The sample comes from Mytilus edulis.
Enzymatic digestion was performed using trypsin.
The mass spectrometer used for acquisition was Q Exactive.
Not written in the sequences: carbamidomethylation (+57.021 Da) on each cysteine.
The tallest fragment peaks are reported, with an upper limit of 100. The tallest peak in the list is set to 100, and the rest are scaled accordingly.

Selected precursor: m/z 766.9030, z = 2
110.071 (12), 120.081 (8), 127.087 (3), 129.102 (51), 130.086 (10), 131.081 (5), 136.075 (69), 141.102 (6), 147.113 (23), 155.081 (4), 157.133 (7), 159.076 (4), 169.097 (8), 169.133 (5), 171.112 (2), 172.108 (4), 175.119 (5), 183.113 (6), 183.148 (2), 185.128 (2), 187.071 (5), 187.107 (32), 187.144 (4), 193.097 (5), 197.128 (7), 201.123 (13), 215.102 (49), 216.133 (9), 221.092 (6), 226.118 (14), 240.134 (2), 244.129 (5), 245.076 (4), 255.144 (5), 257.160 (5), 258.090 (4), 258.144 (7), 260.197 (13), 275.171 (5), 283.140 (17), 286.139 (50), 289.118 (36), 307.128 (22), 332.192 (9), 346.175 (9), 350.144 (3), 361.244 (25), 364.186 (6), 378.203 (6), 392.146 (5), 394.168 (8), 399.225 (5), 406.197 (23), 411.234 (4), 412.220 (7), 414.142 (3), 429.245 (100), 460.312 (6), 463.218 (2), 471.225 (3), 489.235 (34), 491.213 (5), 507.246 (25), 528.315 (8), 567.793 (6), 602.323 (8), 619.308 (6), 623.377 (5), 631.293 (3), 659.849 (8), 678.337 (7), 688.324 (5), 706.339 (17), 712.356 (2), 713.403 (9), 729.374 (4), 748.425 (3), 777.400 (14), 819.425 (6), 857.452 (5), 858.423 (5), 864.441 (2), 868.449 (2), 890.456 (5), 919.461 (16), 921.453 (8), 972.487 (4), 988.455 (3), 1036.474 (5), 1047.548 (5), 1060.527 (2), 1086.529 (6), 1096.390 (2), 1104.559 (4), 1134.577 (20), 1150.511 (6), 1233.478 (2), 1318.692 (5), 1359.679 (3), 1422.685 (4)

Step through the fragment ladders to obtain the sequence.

Precursor record: m/z 766.9030 | charge 2+ | neutral mass 1531.791 Da.

The y ions, taken from the C-terminus, build up from water plus a proton (19.018):
y1 147.113: +128.095 = K
y2 275.171: +128.058 = Q
y3 332.192: +57.021 = G
y4 429.245: +97.053 = P
y5 528.315: +99.070 = V
y? 919.461: +391.146 = unidentified residues
y? 1047.548: +128.087 = K
y? 1134.577: +87.029 = S
y? 1318.692: +184.115 = a gap (could be A + L/I, in either order)
Going from the last y ion to the whole peptide (MH+): 214.11 = a gap (could be D + V, in either order)

b ladder from the N-terminus, baseline proton = 1.007:
b2 215.102: +214.095 = a gap (could be D + V, in either order)
b3 286.139: +71.037 = A
b4 399.225: +113.086 = L/I
b? 729.374: +330.149 = unidentified residues
b? 858.423: +129.049 = E
b? 1104.559: +246.136 = a gap (could be F + V, in either order)

Joining the ladders at b 729.374 and y 919.461: 115.03 = D
Joining the ladders at b 858.423 and y 528.315: 147.07 = F

Result: [gap 214.095]ALSKDEFVPGQK, incomplete where a mass is shown. L is written for L/I.

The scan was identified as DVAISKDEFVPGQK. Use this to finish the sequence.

214.095 Da is DV, whose residues add up to 214.095.
The peptide's calculated mass is 1531.788 Da.

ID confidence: confident
Labelled peaks: 120.081 F immonium | 129.102 y1-18 | 130.086 y1-17 | 147.113 y1 | 187.107 a2 | 215.102 b2 | 257.160 y2-18 | 258.144 a3 | 275.171 y2 | 283.140 internal PGQ | 286.139 b3 | 332.192 y3 | 392.146 internal DEF | 399.225 b4 | 411.234 y4-18 | 412.220 y4-17 | 429.245 y4 | 491.213 internal DEFV | 528.315 y5 | 567.793 y10^2+ | 659.849 y12^2+ | 712.356 b7-17 | 729.374 b7 | 858.423 b8 | 919.461 y8 | 988.455 b9-17 | 1047.548 y9 | 1086.529 b10-18 | 1104.559 b10 | 1134.577 y10 | 1318.692 y12